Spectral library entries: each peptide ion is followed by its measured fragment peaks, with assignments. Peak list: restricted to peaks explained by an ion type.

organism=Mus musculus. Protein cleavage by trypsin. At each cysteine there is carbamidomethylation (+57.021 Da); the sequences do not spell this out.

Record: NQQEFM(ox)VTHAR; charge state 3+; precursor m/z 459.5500
101.071 15 Q immonium
102.055 14 E immonium
110.071 49 H immonium
120.081 44 F immonium
175.119 100 y1
226.081 28 b2-NH3
242.633 15 y4^2
243.108 16 b2
246.156 21 y2
333.687 11 y6-CH4SO^2
365.684 23 y6^2
383.215 40 y3
407.224 13 y7-CH4SO^2
439.220 25 y7^2
484.262 71 y4
494.735 20 y8-H2O^2
558.767 21 y9-H2O^2
559.253 26 y9-NH3^2
583.331 51 y5
666.366 22 y6-CH4SO
813.434 19 y7-CH4SO
Assignment confidence: 99%

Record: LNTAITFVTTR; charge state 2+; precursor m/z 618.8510
120.081 85 F immonium
173.128 9 int. VT-CO
175.119 43 y1
183.113 23 int. VT-H2O
200.139 14 a2
201.123 15 int. VT
211.108 12 b2-NH3
216.098 14 int. NT
228.133 38 b2
269.123 24 int. NTA-H2O
287.136 12 int. NTA
311.172 22 b3-H2O
329.182 14 b3
360.191 9 y3-NH3
377.214 10 y3
382.206 19 b4-H2O
383.194 8 b4-NH3
476.284 10 y4
623.349 24 y5
724.397 100 y6
837.483 68 y7
908.523 37 y8
1009.565 47 y9
1123.604 10 y10
Assignment confidence: 99%

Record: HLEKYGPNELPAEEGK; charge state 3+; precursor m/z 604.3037
102.055 10 E immonium
110.072 83 H immonium
129.102 53 y1-H2O
130.086 20 y1-NH3
136.076 10 Y immonium
141.102 8 int. PA-CO
147.113 26 y1
169.097 13 int. PA
186.123 12 y2-H2O
204.134 38 y2
223.155 34 a2
251.150 39 b2
298.139 15 int. PAE
315.166 16 y3-H2O
315.658 11 y6^2
333.176 16 y3
362.183 8 b3-H2O
427.183 18 int. PAEE
444.207 6 y4-H2O
461.723 8 b8-NH3^2
462.220 12 y4
526.247 12 b9-NH3^2
534.759 17 b9^2
542.264 6 y10^2
582.789 6 b10-NH3^2
583.285 6 b10-NH3^2 isotope
591.303 15 b10^2
612.298 10 y6-H2O
630.309 100 y6
653.337 7 b5-H2O
675.344 7 b12^2
716.359 7 y13^2
743.393 16 y7
780.885 7 y14^2
781.380 10 y14^2 isotope
837.419 7 y15^2
1140.557 9 y11
1181.594 12 b10
Assignment confidence: 99%

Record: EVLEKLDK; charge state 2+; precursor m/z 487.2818
102.055 9 a1
129.102 92 y1-H2O
130.086 28 y1-NH3
147.113 51 y1
201.123 33 a2
211.108 28 b2-H2O
215.139 12 int. LE-CO
225.123 4 int. LE-H2O
229.118 25 b2
243.134 20 int. LE
244.129 22 y2-H2O
307.679 4 y5-H2O^2
314.209 8 a3
324.191 26 b3-H2O
342.202 21 b3
357.213 8 y3-H2O
373.227 20 y6^2
453.231 13 b4-H2O
471.245 21 b4
478.277 21 prec-H2O^2
503.318 45 y4
614.351 29 y5-H2O
632.361 100 y5
745.445 39 y6
Assignment confidence: 90%

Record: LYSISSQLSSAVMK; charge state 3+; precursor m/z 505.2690
101.071 21 Q immonium
104.053 12 M immonium
129.102 57 y1-H2O
130.086 26 y1-NH3
136.076 100 Y immonium
147.113 33 y1
228.098 13 int. SSA-H2O
240.134 7 int. SAV-H2O
246.107 14 int. SSA
249.159 46 a2
258.145 9 int. SAV
270.144 11 int. SIS-H2O
277.154 22 b2
278.153 34 y2
288.156 11 int. SIS
345.177 16 int. SSAV
346.177 20 b3-H2O
364.185 18 b3
377.221 19 y3
423.229 8 y8-H2O^2
448.262 9 y4
535.288 25 y5
622.323 86 y6
735.406 41 y7
846.436 13 y8-NH3
1037.532 11 y10
Assignment confidence: 99%